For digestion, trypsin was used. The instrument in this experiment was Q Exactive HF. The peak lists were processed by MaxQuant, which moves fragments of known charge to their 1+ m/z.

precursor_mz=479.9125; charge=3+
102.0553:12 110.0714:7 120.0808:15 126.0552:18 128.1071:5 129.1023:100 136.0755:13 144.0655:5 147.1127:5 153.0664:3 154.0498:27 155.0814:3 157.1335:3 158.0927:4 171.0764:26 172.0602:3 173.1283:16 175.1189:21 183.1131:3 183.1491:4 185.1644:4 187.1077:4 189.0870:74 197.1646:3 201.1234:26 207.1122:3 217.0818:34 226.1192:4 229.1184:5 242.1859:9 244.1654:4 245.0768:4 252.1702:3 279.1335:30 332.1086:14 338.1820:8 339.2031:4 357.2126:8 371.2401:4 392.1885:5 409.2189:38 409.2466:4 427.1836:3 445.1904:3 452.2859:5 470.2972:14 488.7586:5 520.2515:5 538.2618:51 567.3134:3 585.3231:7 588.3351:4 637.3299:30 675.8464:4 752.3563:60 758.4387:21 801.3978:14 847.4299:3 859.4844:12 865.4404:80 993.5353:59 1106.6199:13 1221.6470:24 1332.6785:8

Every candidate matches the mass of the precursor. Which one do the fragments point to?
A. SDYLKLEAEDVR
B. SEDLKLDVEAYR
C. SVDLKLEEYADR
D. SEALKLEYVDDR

Answer B: SEDLKLDVEAYR. Number of matched b and y ions: 2 for A, 15 for B, 3 for C and 4 for D.

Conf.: high, 99%
Marked peaks: 175.1189 -> y1, 338.1820 -> y2, 409.2189 -> y3, 538.2618 -> y4, 637.3299 -> y5, 752.3563 -> y6, 865.4404 -> y7, 993.5353 -> y8, 1106.6199 -> y9, 1221.6470 -> y10, 675.8464 -> y11^2+, 217.0818 -> b2, 332.1086 -> b3, 445.1904 -> b4, 801.3978 -> b7, 158.0927 -> y1-NH3, 392.1885 -> y3-NH3, 520.2515 -> y4-H2O, 847.4299 -> y7-H2O, 488.7586 -> y8-NH3^2+, 1332.6785 -> y11-H2O, 427.1836 -> b4-H2O, 189.0870 -> a2, 201.1234 -> internal-DL-CO, 229.1184 -> internal-DL, 242.1859 -> internal-LK, 245.0768 -> internal-ED, 357.2126 -> internal-DLK, 470.2972 -> internal-DLKL, 102.0553 -> E immonium, 136.0755 -> Y immonium